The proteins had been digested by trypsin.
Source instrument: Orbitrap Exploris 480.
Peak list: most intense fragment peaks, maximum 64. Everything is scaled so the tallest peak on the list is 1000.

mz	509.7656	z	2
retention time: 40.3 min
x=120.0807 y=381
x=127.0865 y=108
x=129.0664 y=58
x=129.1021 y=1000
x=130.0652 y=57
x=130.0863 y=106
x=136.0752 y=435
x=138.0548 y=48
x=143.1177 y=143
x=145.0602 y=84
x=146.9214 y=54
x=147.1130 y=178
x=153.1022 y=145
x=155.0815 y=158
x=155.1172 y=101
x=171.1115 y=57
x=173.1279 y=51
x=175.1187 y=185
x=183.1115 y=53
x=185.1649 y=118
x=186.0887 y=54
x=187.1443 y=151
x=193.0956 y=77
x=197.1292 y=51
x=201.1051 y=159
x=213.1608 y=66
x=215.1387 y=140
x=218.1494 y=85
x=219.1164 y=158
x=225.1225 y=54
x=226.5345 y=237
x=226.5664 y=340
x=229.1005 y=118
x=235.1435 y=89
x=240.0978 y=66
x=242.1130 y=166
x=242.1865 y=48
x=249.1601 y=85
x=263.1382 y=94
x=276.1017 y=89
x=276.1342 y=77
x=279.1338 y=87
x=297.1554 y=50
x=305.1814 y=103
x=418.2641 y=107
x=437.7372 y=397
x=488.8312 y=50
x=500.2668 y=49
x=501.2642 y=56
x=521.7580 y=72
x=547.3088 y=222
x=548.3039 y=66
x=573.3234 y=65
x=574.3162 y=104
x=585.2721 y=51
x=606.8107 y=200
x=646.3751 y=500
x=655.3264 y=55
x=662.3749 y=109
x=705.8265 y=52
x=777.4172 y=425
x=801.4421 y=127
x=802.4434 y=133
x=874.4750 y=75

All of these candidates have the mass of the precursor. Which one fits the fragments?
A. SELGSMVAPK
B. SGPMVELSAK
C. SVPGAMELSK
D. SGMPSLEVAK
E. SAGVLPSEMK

B

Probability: 99%
Assignments:
m/z 147.1130: y1
m/z 218.1494: y2
m/z 305.1814: y3
m/z 418.2641: y4
m/z 547.3088: y5
m/z 646.3751: y6
m/z 777.4172: y7
m/z 874.4750: y8
m/z 437.7372: y8++
m/z 145.0602: b2
m/z 242.1130: b3
m/z 129.1021: y1-H2O
m/z 130.0863: y1-NH3